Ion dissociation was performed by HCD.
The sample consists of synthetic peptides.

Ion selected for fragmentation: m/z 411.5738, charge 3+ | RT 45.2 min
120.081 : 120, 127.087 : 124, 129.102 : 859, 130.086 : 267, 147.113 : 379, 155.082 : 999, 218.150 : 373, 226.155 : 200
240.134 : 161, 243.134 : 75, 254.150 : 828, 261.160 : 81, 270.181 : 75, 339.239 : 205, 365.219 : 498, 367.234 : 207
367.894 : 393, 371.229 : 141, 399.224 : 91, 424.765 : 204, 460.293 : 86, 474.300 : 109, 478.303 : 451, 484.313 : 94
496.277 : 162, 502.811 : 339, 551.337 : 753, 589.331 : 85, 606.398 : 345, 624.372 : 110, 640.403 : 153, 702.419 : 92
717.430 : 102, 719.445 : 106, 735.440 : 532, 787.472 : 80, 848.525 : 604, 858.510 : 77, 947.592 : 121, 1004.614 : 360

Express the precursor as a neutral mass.
Computed: 1231.700 Da. Method: (m/z − 1.00728) × 3.

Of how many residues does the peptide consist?
It contains 11 residues.

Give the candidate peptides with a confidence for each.
MPGVIEKLFAK (confident, 99%)

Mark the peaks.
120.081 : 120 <imm. F>, 127.087 : 124 <PG-CO internal>, 129.102 : 859 <y1-H2O>, 130.086 : 267 <y1-NH3>, 147.113 : 379 <y1>, 155.082 : 999 <PG internal>, 218.150 : 373 <y2>, 226.155 : 200 <?>
240.134 : 161 <?>, 243.134 : 75 <IE internal>, 254.150 : 828 <PGV internal>, 261.160 : 81 <LF internal>, 270.181 : 75 <GVI internal>, 339.239 : 205 <?>, 365.219 : 498 <y3>, 367.234 : 207 <PGVI internal>
367.894 : 393 <y10 3+>, 371.229 : 141 <IEK internal>, 399.224 : 91 <GVIE internal>, 424.765 : 204 <y7 2+>, 460.293 : 86 <y4-H2O>, 474.300 : 109 <y8 2+>, 478.303 : 451 <y4>, 484.313 : 94 <IEKL internal>
496.277 : 162 <PGVIE internal>, 502.811 : 339 <y9 2+>, 551.337 : 753 <y10 2+>, 589.331 : 85 <?>, 606.398 : 345 <y5>, 624.372 : 110 <PGVIEK internal>, 640.403 : 153 <?>, 702.419 : 92 <?>
717.430 : 102 <y6-H2O>, 719.445 : 106 <?>, 735.440 : 532 <y6>, 787.472 : 80 <?>, 848.525 : 604 <y7>, 858.510 : 77 <?>, 947.592 : 121 <y8>, 1004.614 : 360 <y9>